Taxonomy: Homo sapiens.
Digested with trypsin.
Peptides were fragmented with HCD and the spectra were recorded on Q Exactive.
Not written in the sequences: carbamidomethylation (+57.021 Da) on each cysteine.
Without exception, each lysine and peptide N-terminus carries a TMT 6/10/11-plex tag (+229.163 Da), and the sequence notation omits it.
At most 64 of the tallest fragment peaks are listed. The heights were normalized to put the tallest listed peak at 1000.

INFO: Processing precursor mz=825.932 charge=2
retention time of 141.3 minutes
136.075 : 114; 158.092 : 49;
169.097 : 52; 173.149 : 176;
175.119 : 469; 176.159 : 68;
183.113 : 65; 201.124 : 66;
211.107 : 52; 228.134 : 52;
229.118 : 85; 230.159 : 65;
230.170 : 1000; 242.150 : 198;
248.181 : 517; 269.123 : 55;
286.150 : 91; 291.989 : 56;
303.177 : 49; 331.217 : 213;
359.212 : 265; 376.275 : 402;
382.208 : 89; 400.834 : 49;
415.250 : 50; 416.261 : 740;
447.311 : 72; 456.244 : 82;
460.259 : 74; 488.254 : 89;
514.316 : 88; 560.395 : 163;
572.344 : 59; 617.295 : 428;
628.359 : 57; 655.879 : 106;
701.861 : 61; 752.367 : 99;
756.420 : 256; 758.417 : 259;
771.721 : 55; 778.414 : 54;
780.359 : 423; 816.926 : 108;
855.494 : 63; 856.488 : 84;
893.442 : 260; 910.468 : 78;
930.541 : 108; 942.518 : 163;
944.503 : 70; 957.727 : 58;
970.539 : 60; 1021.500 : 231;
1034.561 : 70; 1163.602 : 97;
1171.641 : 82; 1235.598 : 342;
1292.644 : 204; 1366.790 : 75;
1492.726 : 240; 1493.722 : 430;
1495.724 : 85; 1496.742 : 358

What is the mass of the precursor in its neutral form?
That works out to 1649.849 Da: (m/z − 1.00728) × 2.

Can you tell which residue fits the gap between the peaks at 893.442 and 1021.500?
The peaks are 128.058 apart, matching glutamine (Q) with residue mass 128.059.

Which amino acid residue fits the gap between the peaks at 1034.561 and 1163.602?
The separation is 129.041, consistent with glutamate (E) at residue mass 129.043.

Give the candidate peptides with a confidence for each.
EEEYLQVDLQR
Conf.: almost certain

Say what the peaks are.
Y immonium	136.075
y_1-17	158.092
y_1	175.119
DL-28 internal	201.124
QV internal	228.134
DL internal	229.118
intact tag	230.170
LQ internal	242.150
y_2-17	286.150
y_2	303.177
a_1	331.217
b_1	359.212
y_3	416.261
LQVD internal	456.244
a_2	460.259
b_2	488.254
b_3	617.295
a_4	752.367
y_6	758.417
b_4	780.359
precursor-18(2+)	816.926
b_5	893.442
b_6	1021.500
y_8	1034.561
y_9	1163.602
b_8	1235.598
y_10	1292.644

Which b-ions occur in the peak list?
b1, b2, b3, b4, b5, b6 and b8.

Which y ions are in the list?
y1, y2, y3, y6, y8, y9 and y10.

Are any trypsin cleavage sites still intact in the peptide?
Zero.